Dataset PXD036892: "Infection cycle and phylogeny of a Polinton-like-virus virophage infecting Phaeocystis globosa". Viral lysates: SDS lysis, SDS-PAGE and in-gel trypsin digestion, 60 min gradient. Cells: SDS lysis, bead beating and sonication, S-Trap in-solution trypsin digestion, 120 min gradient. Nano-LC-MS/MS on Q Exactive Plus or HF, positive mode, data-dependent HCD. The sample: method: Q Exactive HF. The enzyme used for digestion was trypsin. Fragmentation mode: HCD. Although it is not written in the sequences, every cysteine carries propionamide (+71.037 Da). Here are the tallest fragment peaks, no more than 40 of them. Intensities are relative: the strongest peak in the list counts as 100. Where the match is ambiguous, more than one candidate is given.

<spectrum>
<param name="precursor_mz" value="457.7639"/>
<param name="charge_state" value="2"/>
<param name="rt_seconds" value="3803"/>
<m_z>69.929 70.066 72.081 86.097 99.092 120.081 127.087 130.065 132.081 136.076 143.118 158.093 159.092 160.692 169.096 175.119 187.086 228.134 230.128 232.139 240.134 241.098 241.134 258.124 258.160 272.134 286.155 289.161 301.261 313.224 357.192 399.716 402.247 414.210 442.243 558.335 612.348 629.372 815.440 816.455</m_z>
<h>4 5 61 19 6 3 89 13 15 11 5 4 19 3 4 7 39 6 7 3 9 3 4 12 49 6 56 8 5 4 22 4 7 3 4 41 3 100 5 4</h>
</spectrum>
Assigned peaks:
175.119  y1+
232.139  y2+
289.161  y3+
402.247  y4+
558.335  y6+
629.372  y7+
286.155  b2+
357.192  b3+
158.093  y1-NH3+
272.134  y3-NH3+
442.243  y5-NH3+
612.348  y7-NH3+
399.716  y8-NH3++
258.160  a2+
228.134  AVG internal
230.128  WA-CO internal
258.124  WA internal
414.210  WAVG internal
72.081  imm. V
86.097  imm. L/I
159.092  imm. W
Plausible peptides:
- VWAVGIGGR, 99%
Modifications: none
Error: -0.2 ppm
Explained intensity: 66%
Backbone bonds with an ion: 6 of 8
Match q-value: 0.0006
Source protein: Guanine nucleotide-binding protein subunit beta-like protein (PANT1444_LOCUS20531, A0A7S0I4M9)
Residues: 326-334
Order not fixed by the main ion series: V1-W2, V4-G5